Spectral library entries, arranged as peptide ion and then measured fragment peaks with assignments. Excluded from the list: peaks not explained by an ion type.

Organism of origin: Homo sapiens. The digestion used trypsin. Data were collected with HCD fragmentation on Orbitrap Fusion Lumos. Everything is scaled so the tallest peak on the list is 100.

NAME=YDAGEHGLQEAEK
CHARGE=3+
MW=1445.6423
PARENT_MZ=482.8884
101.070 5 imm(Q)
102.055 7 imm(E)
110.071 14 imm(H)
129.102 32 y1-H2O
130.086 13 y1-NH3
136.075 100 imm(Y)
147.112 13 y1
251.102 8 a2
258.144 5 y2-H2O
276.156 9 y2
279.100 8 b2
347.192 10 y3
456.232 11 y8++
584.785 10 y11++
642.297 10 y12++
774.397 15 y7
911.448 10 y8
//
Match confidence: 99%

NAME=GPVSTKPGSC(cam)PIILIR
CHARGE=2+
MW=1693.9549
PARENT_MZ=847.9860
127.086 29 a2
155.081 14 b2
175.118 6 y1
226.155 4 a3
230.150 6 internal-TK
236.138 4 b3-H2O
242.112 7 internal-PGS
254.150 10 b3
317.182 3 internal-STK
341.182 3 b4
401.289 3 y3
402.142 5 internal-PGSC(cam)
414.232 3 internal-STKP
424.216 3 b5-H2O
563.331 3 y10++
570.328 4 b6
724.510 7 y6
884.529 4 y7
1028.590 6 y9
1108.622 5 y10-NH3
1125.645 100 y10
1253.734 6 y11
1441.826 7 y13
1442.820 7 y13 M+1
//
Match confidence: 99%

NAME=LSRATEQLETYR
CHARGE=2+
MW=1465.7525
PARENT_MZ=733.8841
136.075 67 imm(Y)
158.092 28 y1-NH3
175.118 100 y1
321.155 46 y2-NH3
329.193 16 internal-RAT
338.180 20 y2
422.206 16 y3-NH3
529.313 17 b5
724.879 37 prec-H2O++
725.379 46 prec-NH3++
786.408 36 b7
1028.528 23 b9
1039.510 85 y8
1101.583 26 a10
1129.589 23 b10
1248.645 22 y10-H2O
1264.660 27 a11
1265.662 39 a11 M+1
1292.654 25 b11
//
Match confidence: 99%

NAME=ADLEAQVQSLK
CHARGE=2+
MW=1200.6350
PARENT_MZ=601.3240
86.096 100 imm(L/I)
101.071 35 imm(Q)
129.102 24 y1-H2O
130.086 11 y1-NH3
147.113 32 y1
159.076 28 a2
187.071 17 b2
300.157 20 b3
314.172 10 internal-LEA
329.186 18 internal-QSL
347.232 22 y3
458.262 11 y4-NH3
475.291 21 y4
574.360 23 y5
592.826 12 prec-NH3++
685.400 10 y6-NH3
702.422 21 y6
773.462 66 y7
884.497 12 y8-H2O
902.505 43 y8
1015.573 9 y9
//
Match confidence: 99%

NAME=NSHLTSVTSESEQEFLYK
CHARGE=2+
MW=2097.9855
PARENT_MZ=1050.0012
110.071 41 imm(H)
120.081 21 imm(F)
136.075 13 imm(Y)
147.112 13 y1
223.155 22 internal-HL-CO
251.150 29 internal-HL
258.110 14 internal-EQ
310.176 43 y2
321.130 40 b3-H2O
322.118 13 b3-NH3
339.141 100 b3
423.261 14 y3
452.224 47 b4
570.322 31 y4
721.364 17 b7-H2O
739.377 13 b7
1043.490 14 y8
1360.634 21 y11
1361.631 25 y11 M+1
1546.707 24 y13
1647.778 33 y14
//
Match confidence: 99%